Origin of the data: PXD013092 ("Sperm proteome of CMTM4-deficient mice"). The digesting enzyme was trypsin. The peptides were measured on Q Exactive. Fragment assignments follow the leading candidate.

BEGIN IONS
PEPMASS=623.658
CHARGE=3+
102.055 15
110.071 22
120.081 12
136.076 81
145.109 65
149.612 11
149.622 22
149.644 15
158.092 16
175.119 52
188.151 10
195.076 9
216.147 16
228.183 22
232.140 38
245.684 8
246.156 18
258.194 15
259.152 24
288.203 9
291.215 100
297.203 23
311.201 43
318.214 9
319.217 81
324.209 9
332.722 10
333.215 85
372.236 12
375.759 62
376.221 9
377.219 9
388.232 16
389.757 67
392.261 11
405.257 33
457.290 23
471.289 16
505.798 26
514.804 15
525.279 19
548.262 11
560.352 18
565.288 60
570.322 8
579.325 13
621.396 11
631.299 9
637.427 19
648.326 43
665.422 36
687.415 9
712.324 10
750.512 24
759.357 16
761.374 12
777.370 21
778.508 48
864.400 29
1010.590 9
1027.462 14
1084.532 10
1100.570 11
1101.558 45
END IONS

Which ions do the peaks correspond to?
y1 (291.22), y2 (405.26), y3 (565.29), y4 (712.32), b3 (665.42), b3^2+ (333.22), b4 (778.51), b4^2+ (389.76), b5^2+ (471.29), b6^2+ (514.80), b7^2+ (579.33), y2-17 (388.23), y3-17 (548.26), y4-64 (648.33), y5-64 (777.37), y6-64 (864.40), y7-64 (1027.46), b3-18^2+ (324.21), b6-18 (1010.59), b6-18^2+ (505.80), b7-18^2+ (570.32), a3 (637.43), a4 (750.51), E immonium (102.06), F immonium (120.08), Y immonium (136.08), tag ion (145.11)

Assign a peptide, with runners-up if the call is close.
[iTRAQ4plex]-K[iTRAQ4plex]TFLYSEM[Oxidation]C[Carbamidomethyl]NK[iTRAQ4plex] (confidence 0.98)

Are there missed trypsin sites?
1, on the C-terminal side of K1.